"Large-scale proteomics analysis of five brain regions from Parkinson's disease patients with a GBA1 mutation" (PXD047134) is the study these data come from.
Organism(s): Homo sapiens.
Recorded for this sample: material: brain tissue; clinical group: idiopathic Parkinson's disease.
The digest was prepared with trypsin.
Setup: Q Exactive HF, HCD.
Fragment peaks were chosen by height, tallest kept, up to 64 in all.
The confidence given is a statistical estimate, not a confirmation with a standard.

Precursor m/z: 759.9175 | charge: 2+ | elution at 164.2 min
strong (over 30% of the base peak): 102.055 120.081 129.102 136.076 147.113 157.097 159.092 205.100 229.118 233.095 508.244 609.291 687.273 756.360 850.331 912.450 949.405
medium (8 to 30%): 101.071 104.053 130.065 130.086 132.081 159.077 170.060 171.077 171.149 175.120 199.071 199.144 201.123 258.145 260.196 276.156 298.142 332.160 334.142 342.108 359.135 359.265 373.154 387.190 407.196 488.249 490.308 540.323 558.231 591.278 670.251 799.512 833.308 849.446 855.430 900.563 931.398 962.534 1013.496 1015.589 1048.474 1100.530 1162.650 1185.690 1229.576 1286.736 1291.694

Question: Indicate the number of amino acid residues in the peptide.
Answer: Length: 14 residues.

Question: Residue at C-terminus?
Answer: K (lysine).

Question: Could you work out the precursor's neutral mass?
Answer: The value is 1517.820 Da, the product of (m/z − 1.00728) and 2.

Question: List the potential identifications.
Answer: TMTGLDTPVLMVIK
Chance of being right: 0.99

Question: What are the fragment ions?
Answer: a2 (205.100), y1-H2O (129.102), b2 (233.095), y1 (147.113), y7 (799.512), y9 (1015.589), y1-NH3 (130.086), y8 (900.563), int TGLD (387.190), y12 (1286.736), imm M (104.053), y2 (260.196), y4 (490.308), y11 (1185.690), b4-H2O (373.154), y3 (359.265), int PVLMV (540.323), b3 (334.142)

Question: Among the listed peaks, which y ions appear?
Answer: y1, y2, y3, y4, y7, y8, y9, y11 and y12.